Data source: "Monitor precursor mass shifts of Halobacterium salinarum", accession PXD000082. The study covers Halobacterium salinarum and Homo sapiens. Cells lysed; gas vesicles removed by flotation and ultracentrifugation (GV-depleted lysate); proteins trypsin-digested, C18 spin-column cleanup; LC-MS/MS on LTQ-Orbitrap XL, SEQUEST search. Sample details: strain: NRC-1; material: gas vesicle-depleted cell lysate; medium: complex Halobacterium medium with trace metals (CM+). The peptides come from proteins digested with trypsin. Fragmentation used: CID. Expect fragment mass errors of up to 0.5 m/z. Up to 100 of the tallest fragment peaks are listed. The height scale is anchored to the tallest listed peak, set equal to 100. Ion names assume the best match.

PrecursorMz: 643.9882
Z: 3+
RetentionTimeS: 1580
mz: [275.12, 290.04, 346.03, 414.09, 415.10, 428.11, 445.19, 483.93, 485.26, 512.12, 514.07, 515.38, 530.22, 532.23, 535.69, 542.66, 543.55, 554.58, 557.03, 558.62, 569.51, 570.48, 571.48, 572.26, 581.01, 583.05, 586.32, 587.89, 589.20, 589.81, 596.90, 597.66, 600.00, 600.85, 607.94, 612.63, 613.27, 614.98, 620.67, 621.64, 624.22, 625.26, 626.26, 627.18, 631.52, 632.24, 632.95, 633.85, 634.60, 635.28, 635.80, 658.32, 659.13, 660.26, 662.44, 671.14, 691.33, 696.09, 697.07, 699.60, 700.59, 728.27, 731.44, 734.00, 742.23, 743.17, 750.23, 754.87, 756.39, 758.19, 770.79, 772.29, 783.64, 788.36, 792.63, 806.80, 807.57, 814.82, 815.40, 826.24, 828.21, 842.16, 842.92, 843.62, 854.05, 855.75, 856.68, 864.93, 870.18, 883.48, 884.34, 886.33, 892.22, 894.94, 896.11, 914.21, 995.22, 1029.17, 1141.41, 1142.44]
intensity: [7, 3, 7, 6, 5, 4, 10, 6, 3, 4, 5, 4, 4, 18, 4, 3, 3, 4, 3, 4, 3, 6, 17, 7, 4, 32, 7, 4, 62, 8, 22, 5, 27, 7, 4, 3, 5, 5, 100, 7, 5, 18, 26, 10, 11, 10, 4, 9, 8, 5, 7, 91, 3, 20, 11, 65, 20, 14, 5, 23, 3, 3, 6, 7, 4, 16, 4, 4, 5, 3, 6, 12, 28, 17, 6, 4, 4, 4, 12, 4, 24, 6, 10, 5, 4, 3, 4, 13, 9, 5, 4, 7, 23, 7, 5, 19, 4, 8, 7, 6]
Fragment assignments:
275.12 y2
346.03 y3
445.19 y4
512.12 b5-18
530.22 b5
532.23 y5
589.20 y6
625.26 b6-18
626.26 b6-17
627.18 b6-17 isotope
660.26 y7
662.44 b14-18(2+)
671.14 b14(2+)
699.60 b15(2+)
743.17 b16(2+)
772.29 b7
788.36 y9
815.40 y17(2+)
826.24 b8-17
828.21 b18(2+)
864.93 y18(2+)
892.22 b19(2+)
914.21 b9
Top hit: SNVNDIEAADLGAAGSVAQK
Confidence: near certain
Modifications: none; Chemical formula: C79H132N24O32; Calculated mass: 1928.9439 Da; Mass error: -0.6 ppm; Intensity explained: 37%; Backbone bonds with an ion: 13 of 19; Protein match: Thermosome subunit alpha (thsA, Q9HN70); Location: 331-350; Species: Halobacterium salinarum; Measured neutral mass: 1928.943 Da; Residues whose order the peaks leave open: S1-N2, N4-D5, I6-E7, D10-L11, G12-A13